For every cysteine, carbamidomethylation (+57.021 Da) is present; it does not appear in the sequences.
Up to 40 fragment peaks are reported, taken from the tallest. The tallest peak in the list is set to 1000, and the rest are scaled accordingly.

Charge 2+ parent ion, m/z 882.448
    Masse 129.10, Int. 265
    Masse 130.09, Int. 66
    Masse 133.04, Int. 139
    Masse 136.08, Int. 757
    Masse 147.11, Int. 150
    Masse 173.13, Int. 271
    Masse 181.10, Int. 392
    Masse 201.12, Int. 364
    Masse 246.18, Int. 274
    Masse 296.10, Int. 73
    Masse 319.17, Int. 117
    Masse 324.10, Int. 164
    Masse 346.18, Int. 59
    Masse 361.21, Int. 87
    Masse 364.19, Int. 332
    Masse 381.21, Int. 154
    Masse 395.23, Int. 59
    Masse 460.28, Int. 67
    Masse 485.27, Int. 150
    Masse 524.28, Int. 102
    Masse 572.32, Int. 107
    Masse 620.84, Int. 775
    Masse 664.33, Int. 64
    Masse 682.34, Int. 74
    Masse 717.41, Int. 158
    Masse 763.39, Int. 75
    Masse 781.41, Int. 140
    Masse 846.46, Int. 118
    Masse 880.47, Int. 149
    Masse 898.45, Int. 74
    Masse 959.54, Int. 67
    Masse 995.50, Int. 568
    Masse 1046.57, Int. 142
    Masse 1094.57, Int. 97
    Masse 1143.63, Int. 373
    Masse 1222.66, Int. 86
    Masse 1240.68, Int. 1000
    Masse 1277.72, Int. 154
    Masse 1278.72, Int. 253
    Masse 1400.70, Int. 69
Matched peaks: 1240.68 y12, 620.84 y12^2, 136.08 imm Y, 1143.63 y11, 201.12 b2, 364.19 b3, 246.18 y2, 173.13 a2, 129.10 y1-18, 324.10 int. YC, 717.41 y7, 147.11 y1, 1046.57 y10, 133.04 imm C(cam), 846.46 y8, 572.32 y11^2, 361.21 y3, 1222.66 y12-18, 296.10 int. YC-28, 1400.70 y13, 959.54 y9, 460.28 y4, 130.09 y1-17, 395.23 int. PPSL, 346.18 b3-18
Plausible peptides: {"SLYCPPSLEGTVVDVK": "high, 99%"}
Modifications: only the fixed ones
Elemental formula: C78H126N18O26S
Theoretical neutral mass: 1762.8811 Da
Explained intensity: 70%
Backbone bonds with an ion: 12 of 15
Taxon: Helicobacter cinaedi
Measured neutral mass: 1762.881 Da

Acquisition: Taxonomy: Helicobacter cinaedi CCUG 18818 = ATCC BAA-847. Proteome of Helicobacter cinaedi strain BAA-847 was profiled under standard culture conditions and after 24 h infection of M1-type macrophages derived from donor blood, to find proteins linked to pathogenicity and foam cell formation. Bacterial cells lysed in SDS/urea, reduced with DTT, alkylated with iodoacetamide, trypsin digested, StageTip desalted; nanoLC on 50 cm C18 column, Q Exactive HF-X DDA top-15 HCD; Mascot and X! Tandem search. Experimental condition: strain: ATCC BAA-847. The digest was prepared with trypsin.